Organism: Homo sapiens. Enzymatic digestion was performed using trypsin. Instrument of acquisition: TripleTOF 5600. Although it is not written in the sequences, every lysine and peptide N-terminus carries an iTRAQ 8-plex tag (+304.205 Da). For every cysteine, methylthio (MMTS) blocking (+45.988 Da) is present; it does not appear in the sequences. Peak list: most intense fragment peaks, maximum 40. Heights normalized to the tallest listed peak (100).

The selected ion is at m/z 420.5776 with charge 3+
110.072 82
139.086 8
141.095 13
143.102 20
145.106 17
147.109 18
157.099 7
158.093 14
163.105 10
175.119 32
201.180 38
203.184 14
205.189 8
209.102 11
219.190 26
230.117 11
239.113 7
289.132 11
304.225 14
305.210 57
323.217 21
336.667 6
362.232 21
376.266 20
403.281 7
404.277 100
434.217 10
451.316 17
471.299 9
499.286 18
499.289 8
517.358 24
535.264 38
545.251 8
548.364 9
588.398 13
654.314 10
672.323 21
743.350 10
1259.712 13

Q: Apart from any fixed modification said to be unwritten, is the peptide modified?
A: Nope.

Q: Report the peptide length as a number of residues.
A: A total of 8 residues.

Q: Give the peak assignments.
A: 175.119 is y1 +R; 434.217 is y3 +QM; 535.264 is y4 +T; 672.323 is y5 +H; 336.667 is y5^2; 743.350 is y6 +A; 404.277 is b1 +V; 517.358 is b2 +I; 588.398 is b3 +A; 158.093 is y1-17; 289.132 is y2-17; 209.102 is y3-17^2; 654.314 is y5-18; 1259.712 is p; 239.113 is internal HT; 110.072 is imm(H); 305.210 is intact tag

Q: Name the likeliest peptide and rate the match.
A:
* VIAHTQMR: secure, 99%

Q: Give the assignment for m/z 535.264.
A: The m/z 535.264 peak is y4, meaning the last 4 residues (TQMR), charge 1+.

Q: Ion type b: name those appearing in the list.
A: b1, b2 and b3.

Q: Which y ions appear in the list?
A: y1, y3, y4, y5 and y6.